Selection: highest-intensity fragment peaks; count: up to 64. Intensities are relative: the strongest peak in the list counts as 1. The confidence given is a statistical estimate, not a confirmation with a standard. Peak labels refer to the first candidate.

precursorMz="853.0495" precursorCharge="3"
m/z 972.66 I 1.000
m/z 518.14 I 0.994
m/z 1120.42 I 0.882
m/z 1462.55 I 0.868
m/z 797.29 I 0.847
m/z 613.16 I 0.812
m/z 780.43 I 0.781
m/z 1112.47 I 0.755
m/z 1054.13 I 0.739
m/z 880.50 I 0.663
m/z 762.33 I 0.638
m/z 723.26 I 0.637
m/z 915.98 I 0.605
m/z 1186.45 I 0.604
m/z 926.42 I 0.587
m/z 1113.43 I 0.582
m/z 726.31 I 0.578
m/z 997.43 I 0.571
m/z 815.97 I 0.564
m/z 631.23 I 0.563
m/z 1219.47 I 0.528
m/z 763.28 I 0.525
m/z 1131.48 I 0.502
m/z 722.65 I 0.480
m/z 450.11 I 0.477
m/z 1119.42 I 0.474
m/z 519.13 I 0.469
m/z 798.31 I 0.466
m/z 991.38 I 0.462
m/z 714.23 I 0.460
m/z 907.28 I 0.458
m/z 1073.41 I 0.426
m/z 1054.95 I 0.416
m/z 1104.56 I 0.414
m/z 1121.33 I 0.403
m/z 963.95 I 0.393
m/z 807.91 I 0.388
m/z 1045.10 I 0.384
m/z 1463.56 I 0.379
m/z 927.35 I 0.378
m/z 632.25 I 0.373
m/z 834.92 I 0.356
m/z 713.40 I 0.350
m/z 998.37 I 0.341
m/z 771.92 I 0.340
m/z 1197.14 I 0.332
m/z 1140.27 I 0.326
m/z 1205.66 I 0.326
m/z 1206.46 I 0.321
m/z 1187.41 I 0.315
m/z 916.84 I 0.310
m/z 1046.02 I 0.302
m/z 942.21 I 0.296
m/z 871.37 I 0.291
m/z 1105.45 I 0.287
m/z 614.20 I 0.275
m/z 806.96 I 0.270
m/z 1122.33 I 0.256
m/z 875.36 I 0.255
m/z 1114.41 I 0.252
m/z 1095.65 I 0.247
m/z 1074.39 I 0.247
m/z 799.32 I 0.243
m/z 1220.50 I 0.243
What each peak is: 972.66 [b18++], 797.29 [y7], 613.16 [y5], 780.43 [b14++], 1112.47 [y10], 1054.13 [b19++], 880.50 [b16++], 723.26 [b13++], 915.98 [b17++], 926.42 [y8], 1113.43 [y10 iso1], 726.31 [y6], 997.43 [y9], 815.97 [b15++], 1131.48 [b10], 450.11 [y4], 798.31 [y7 iso1], 1104.56 [b20++], 927.35 [y8 iso1], 713.40 [y13++], 998.37 [y9 iso1], 1140.27 [b21++], 1205.66 [b22++], 871.37 [b16-H2O++], 614.20 [y5 iso1], 806.96 [b15-H2O++], 1095.65 [b20-H2O++]
Proposed peptide: GSVHDFPEFDANQDAEALYTAMK at M+1
How sure: 0.90
Other contenders: none found
Formula: C112H162N28O39S
Calculated mass: 2555.1275 Da
Precursor neutral mass: 2556.127 Da (M+1 peak)

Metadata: Proteins were subjected to digestion with trypsin. Which fragmentation method? CID. Fragment masses are of low resolution, good to about 0.5 m/z.